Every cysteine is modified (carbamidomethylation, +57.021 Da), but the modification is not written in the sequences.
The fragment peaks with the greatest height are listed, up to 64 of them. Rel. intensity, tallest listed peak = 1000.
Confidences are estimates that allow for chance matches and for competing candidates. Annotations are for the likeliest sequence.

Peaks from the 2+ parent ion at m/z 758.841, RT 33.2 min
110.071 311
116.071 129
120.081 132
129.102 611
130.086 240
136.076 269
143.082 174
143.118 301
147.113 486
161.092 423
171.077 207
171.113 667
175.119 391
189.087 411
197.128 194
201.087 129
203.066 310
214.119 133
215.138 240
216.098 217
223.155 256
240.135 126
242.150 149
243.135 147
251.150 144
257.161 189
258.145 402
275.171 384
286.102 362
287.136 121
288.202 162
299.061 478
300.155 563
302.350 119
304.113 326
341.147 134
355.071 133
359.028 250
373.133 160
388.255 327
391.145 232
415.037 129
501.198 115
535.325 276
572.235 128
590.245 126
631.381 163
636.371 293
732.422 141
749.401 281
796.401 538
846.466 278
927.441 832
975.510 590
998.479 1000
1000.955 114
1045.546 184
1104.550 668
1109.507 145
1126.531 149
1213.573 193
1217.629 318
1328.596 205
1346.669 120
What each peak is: 120.081 is immonium F, 129.102 is y1-H2O, 130.086 is y1-NH3, 147.113 is y1, 161.092 is a2, 171.077 is b2-H2O, 189.087 is b2, 203.066 is SD internal, 216.098 is SQ internal, 242.150 is LQ internal, 257.161 is y2-H2O, 258.145 is y2-NH3, 275.171 is y2, 286.102 is b3-H2O, 287.136 is SQA internal, 304.113 is b3, 373.133 is b4-H2O, 388.255 is y3, 391.145 is b4, 501.198 is b5-H2O, 535.325 is y4, 572.235 is b6-H2O, 590.245 is b6, 636.371 is y5, 796.401 is y6, 927.441 is y7, 998.479 is y8, 1109.507 is y9-NH3, 1126.531 is y9, 1213.573 is y10, 1328.596 is y11
ID: TSDSQAMCTFLQK, confident
Chemical formula: C62H101N17O23S2
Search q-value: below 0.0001
Observed mass: 1515.667 Da
Order not shown by the fragments: T1-S2

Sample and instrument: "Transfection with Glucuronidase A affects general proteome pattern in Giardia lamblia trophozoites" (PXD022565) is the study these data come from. The sample is from Giardia duodenalis assemblage B. Experimental condition: strain: WBC6; material: trophozoites; genotype: wild type (untransfected); medium: modified TYI-S-33. Digest: trypsin. Mass spectrometer: Q Exactive HF. Fragmentation method: HCD.